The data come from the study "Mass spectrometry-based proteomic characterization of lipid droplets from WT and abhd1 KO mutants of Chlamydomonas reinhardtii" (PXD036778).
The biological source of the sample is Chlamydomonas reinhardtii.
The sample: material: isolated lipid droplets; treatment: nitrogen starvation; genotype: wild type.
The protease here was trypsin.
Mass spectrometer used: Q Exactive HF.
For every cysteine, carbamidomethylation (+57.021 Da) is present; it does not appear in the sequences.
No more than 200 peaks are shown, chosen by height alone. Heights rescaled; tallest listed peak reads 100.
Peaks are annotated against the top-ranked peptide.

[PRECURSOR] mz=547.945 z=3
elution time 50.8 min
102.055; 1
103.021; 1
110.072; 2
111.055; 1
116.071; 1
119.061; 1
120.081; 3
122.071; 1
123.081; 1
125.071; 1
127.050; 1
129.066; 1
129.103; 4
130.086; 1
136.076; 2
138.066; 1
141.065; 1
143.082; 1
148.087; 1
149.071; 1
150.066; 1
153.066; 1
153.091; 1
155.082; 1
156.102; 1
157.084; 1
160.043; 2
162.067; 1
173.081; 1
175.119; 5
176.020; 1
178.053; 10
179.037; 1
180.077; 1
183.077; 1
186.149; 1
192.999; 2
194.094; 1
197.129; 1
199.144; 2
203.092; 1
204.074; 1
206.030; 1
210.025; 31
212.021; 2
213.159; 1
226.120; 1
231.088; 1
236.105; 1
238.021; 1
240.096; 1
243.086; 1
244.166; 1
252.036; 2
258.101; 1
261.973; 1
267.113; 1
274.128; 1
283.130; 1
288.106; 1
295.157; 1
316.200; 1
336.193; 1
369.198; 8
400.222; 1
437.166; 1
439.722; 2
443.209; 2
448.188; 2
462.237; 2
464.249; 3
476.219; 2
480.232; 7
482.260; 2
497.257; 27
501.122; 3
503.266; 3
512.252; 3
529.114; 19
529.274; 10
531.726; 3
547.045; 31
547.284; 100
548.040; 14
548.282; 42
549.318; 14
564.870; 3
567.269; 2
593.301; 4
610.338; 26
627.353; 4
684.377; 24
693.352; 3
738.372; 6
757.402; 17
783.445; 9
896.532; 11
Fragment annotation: y(1) +R 175.119 | y(3) +GH 369.198 | y(4) +Q 497.257 | y(5) +I 610.338 | y(6) +F 757.402 | b(4) 482.260 | b(6) +QQ 738.372 | b(7)++ +M[+15.9949] 443.209 | y(4)-NH3 480.232 | b(3)-NH3 336.193 | b(4)-H2O 464.249 | b(5)-NH3 593.301 | a(2) 197.129 | immonium E 102.055 | immonium H 110.072 | immonium F 120.081
Leading candidate: [-17.0265]-QLKEQQM[+15.9949]FIQGHR [0.99]
PTMs: cyclisation to pyroglutamate on the N-terminus and oxidation on M7 | Molecular formula: C71H112N22O21S | Intensity explained: 22% | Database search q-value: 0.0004 | Species: Chlamydomonas reinhardtii | Observed mass: 1640.813 Da | Order not shown by the fragments: Q1-E4, G11-H12